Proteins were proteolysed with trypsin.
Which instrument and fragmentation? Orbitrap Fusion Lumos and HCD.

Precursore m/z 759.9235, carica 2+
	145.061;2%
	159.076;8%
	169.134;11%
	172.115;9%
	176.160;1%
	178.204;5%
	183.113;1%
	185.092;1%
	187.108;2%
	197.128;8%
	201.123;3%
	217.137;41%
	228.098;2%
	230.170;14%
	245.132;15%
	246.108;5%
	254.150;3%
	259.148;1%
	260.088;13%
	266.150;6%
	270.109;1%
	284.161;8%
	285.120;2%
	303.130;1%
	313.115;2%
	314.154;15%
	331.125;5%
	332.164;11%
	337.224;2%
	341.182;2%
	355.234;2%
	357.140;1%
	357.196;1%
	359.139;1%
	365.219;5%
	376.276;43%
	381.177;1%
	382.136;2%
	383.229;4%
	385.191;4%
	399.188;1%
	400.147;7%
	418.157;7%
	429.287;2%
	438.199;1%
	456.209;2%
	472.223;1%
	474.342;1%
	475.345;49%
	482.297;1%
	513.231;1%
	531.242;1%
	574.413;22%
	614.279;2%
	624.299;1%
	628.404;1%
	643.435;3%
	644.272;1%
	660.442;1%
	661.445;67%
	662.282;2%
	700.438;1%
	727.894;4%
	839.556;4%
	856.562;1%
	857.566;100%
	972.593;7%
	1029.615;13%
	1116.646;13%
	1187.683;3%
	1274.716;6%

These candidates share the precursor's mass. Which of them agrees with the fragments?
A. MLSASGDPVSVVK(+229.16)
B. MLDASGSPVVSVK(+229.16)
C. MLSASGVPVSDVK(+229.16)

Option A, MLSASGDPVSVVK(+229.16). Count of matched b and y ions: 14 for A, 8 for B and 9 for C.

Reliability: very high
Peaks accounted for: internal-SG 145.061, internal-SA 159.076, internal-PV-28 169.134, internal-LS-18 183.113, internal-VS 187.108, internal-PV 197.128, internal-LS 201.123, a2 217.137, internal-SAS-18 228.098, intact tag 230.170, b2 245.132, internal-SAS 246.108, internal-SGD 260.088, internal-PVS-18 266.150, internal-GDP 270.109, internal-PVS 284.161, internal-SASG 303.130, b3-18 314.154, internal-ASGD 331.125, b3 332.164, internal-SGDP 357.140, y1 376.276, internal-PVSV 383.229, b4-18 385.191, internal-DPVS 399.188, y6^2+ 429.287, b5-18 472.223, y2 475.345, internal-PVSVV 482.297, y3 574.413, y4-18 643.435, b7-18 644.272, y4 661.445, b7 662.282, y6-18 839.556, y6 857.566, y7 972.593, y8 1029.615, y9 1116.646, y10 1187.683, y11 1274.716